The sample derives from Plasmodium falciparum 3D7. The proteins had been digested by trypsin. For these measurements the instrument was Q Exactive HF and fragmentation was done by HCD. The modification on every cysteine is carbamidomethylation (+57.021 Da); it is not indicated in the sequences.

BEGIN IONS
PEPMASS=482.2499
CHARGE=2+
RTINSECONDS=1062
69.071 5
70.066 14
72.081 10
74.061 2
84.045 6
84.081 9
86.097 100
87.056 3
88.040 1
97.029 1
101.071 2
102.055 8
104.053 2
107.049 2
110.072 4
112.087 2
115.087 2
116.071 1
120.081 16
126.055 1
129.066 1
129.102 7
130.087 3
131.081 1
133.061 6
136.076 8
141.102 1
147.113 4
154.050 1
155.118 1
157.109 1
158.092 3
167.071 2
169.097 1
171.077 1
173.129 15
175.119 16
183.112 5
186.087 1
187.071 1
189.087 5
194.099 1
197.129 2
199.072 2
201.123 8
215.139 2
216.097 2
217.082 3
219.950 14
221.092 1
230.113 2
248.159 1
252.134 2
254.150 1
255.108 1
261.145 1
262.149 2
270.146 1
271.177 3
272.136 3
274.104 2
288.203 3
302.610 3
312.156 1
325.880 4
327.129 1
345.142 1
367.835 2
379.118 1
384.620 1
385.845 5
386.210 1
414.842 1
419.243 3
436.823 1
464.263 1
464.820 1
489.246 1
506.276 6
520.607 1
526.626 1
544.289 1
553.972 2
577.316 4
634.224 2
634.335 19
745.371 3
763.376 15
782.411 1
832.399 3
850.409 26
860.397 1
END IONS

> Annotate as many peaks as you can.
86.097 is imm L/I, 850.409 is y8, 634.335 is y6, 175.119 is y1, 173.129 is a2, 763.376 is y7, 201.123 is b2, 102.055 is imm E, 506.276 is y4, 84.045 is imm E-H2O, 189.087 is int(SE-CO), 183.112 is b2-H2O, 577.316 is y5, 832.399 is y8-H2O, 217.082 is int(SE), 271.177 is y2-NH3, 288.203 is y2, 158.092 is y1-NH3, 745.371 is y7-H2O, 419.243 is y3, 274.104 is int(SEG), 101.071 is int(GA-CO), 199.072 is int(SE-H2O), 112.087 is imm R-NH3, 216.097 is int(GAS), 104.053 is imm M, 489.246 is y4-NH3, 345.142 is int(SEGA), 187.071 is int(EG), 157.109 is y1-H2O, 129.066 is int(GA), 312.156 is b3-H2O

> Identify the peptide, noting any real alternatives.
ISEGASMIR, probability 0.99